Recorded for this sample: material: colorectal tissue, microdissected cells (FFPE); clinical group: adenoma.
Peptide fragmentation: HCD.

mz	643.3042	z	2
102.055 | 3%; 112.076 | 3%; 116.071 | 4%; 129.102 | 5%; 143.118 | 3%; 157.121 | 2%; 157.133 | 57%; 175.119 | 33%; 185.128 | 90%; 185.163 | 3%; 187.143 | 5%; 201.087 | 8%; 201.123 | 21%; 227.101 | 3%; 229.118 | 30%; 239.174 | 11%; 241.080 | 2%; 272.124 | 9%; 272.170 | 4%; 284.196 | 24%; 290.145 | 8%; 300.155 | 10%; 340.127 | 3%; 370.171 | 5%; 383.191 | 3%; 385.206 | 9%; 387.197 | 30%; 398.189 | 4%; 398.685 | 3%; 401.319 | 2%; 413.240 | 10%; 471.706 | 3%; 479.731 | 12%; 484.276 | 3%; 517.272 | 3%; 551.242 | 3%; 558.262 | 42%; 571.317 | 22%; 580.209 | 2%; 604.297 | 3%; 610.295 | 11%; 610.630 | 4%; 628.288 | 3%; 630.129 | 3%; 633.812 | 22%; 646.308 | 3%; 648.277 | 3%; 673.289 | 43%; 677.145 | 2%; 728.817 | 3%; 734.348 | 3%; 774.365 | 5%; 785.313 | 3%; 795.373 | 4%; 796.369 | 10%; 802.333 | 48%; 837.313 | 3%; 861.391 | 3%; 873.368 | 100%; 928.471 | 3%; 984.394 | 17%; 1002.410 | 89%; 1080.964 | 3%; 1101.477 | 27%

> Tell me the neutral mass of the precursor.
1284.594 Da, i.e. (m/z − 1.00728) × 2.

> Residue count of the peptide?
Length: 12 residues.

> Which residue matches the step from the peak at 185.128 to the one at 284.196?
It works out to 99.068, which fits valine (V) (residue mass 99.068).

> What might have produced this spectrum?
ALVEAEDGNPDR, probability 0.99

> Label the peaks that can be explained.
* 175.119 = y1
* 290.145 = y2
* 387.197 = y3
* 558.262 = y5
* 673.289 = y6
* 802.333 = y7
* 873.368 = y8
* 1002.410 = y9
* 1101.477 = y10
* 551.242 = y10^2+
* 185.128 = b2
* 284.196 = b3
* 413.240 = b4
* 484.276 = b5
* 370.171 = y3-17
* 984.394 = y9-18
* 157.133 = a2
* 201.087 = int(EA)
* 201.123 = int(VE-28)
* 229.118 = int(VE)
* 300.155 = int(VEA)
* 102.055 = immonium E